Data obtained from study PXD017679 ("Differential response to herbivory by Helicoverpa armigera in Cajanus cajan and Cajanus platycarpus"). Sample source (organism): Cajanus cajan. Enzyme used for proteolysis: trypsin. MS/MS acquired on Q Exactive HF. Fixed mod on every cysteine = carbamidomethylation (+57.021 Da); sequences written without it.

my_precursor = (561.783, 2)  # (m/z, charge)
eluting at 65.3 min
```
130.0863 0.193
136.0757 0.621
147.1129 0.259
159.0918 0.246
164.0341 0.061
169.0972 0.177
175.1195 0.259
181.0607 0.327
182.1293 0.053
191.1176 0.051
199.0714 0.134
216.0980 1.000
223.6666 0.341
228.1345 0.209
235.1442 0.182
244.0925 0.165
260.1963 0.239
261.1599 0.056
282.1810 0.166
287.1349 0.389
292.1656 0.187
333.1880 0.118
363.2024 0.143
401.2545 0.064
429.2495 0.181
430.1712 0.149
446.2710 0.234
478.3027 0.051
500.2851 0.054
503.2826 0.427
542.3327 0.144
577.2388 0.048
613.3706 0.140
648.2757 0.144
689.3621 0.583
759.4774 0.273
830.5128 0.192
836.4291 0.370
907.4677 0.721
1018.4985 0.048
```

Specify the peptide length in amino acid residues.
10 residues.

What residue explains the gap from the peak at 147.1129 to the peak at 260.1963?
For a gap of 113.0834, the match is leucine or isoleucine (L/I), with residue mass 113.0841.

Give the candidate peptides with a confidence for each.
SQAFWGGEIK
Probability: 99%

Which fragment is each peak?
147.1129: y1, 260.1963: y2, 503.2826: y5, 689.3621: y6, 836.4291: y7, 907.4677: y8, 216.0980: b2, 287.1349: b3, 130.0863: y1-NH3, 1018.4985: y9-NH3, 199.0714: b2-NH3, 244.0925: internal GGE, 430.1712: internal WGGE, 159.0918: imm. W
Likely also present: YKAPALFLAK, charge 2, m/z 561.34; its peaks: 292.1656: b2, 363.2024: b3, 478.3027: y4, 759.4774: y7, 830.5128: y8